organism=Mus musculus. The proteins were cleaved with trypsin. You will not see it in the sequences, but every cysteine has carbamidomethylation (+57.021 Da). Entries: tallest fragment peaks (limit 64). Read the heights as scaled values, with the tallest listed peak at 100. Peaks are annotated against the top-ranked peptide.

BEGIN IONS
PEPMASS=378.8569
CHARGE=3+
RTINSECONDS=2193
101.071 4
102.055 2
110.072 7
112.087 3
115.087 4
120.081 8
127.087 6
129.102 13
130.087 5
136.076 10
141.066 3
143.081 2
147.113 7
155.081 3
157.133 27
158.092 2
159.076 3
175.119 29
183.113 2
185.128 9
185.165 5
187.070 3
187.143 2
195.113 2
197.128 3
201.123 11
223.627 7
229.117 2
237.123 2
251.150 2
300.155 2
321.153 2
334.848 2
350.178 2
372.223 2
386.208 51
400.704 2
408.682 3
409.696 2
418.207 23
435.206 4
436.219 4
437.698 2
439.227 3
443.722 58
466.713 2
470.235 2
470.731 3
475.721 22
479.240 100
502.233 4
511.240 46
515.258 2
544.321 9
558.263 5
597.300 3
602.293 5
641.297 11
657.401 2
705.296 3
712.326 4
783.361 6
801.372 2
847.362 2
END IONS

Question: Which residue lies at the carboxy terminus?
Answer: Arginine, symbol R.

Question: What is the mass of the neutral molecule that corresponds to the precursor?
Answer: Result 1133.549 Da; calc: (m/z − 1.00728) × 3.

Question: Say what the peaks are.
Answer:
y1+ +R	175.119
y3++ +RD	223.627
y6++ +LM[Oxidation]E	418.207
y7++ +D	475.721
y8++ +A	511.240
b2+ +LA	185.128
b3+ +D	300.155
y1-NH3+	158.092
y4-NH3+	558.263
y5-NH3+	705.296
y6-CH4SO++	386.208
y6-NH3++	409.696
y7-CH4SO++	443.722
y7-H2O++	466.713
y8-CH4SO++	479.240
y8-H2O++	502.233
a2+	157.133
Imm-E	102.055
Imm-R-NH3	112.087

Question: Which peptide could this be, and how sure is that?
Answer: LADLM[Oxidation]ERDR (prob. 99%)

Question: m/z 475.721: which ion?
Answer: m/z: 475.721 | Ion: y7++ | Description: the last 7 residues (DLMERDR), charge 2+